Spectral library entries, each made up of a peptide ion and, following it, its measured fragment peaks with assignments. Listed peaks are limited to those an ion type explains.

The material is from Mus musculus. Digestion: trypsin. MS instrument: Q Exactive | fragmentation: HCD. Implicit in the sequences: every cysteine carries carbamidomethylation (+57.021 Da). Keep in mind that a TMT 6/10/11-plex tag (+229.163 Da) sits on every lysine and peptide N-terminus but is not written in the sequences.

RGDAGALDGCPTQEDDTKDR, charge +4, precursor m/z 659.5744
> (112.087 88) (imm(R-NH3))
> (133.043 189) (imm(C(cam)))
> (158.093 107) (y1-NH3)
> (171.113 129) (int(PT-CO))
> (175.119 999) (y1)
> (199.108 76) (int(PT))
> (229.118 88) (int(LD))
> (230.170 363) (whole tag)
> (279.663 851) (b3++)
> (343.692 191) (b5++)
> (374.729 469) (y4++)
> (379.211 326) (b6++)
> (432.243 347) (y5++)
> (435.754 201) (b7++)
> (489.756 95) (y6++)
> (493.267 989) (b8++)
> (521.778 143) (b9++)
> (541.293 108) (b3-NH3)
> (558.318 131) (b3)
> (592.785 86) (b10-H2O++)
> (601.790 306) (b10++)
> (618.311 75) (y8++)
> (668.830 208) (y9++)
> (669.350 199) (b5-NH3)
> (717.357 439) (y10++)
> (729.420 171) (a6)
> (740.388 181) (b6-NH3)
> (748.449 133) (y4)
> (757.416 200) (b6)
> (825.883 165) (y12++)
> (985.525 167) (b8)
> (1042.549 86) (b9)
Assignment confidence: almost certain, 99%